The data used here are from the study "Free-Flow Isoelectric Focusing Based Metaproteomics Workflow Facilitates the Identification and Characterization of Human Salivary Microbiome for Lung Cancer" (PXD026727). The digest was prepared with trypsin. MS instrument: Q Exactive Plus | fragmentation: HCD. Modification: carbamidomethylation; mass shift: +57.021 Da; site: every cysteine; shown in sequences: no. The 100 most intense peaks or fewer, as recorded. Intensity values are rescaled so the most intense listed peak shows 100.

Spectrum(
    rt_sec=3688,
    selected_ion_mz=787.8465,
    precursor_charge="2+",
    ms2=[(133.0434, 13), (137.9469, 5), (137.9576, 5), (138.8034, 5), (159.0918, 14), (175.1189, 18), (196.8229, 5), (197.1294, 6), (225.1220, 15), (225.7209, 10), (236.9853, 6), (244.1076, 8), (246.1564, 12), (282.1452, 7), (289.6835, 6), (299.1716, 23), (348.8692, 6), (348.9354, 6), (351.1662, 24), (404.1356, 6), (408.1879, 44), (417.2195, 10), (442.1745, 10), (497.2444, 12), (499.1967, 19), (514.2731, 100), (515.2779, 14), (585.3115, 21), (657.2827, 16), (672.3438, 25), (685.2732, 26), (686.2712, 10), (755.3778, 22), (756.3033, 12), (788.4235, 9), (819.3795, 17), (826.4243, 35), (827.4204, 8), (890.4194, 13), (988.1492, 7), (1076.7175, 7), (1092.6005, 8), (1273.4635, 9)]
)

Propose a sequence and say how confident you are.
1. (pyro)-QLGCGWAM(ox)SAPGNAR | 99%

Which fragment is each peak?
{"133.04": "imm C(cam)", "159.09": "imm W", "175.12": "y1", "197.13": "a2", "225.12": "b2", "244.11": "internal GW", "246.16": "y2", "282.15": "b3", "404.14": "internal CGW", "417.22": "y4", "442.17": "b4", "497.24": "y5-NH3", "499.20": "b5", "514.27": "y5", "515.28": "y5 iso1", "585.31": "y6", "657.28": "a6", "672.34": "y7", "685.27": "b6", "686.27": "b6 iso1", "755.38": "y8-CH4SO", "756.30": "b7", "819.38": "y8", "826.42": "y9-CH4SO", "827.42": "y9-CH4SO iso1", "890.42": "y9"}

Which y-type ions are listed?
y1, y2, y4, y5, y6, y7, y8 and y9.

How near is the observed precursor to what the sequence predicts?
Using the theoretical m/z of 787.8456, one obtains an error of +1.2 ppm.

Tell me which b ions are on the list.
b2, b3, b4, b5, b6 and b7.

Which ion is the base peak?
The signal at m/z 514.2731 is annotated y5: the last 5 residues (PGNAR), charge 1+.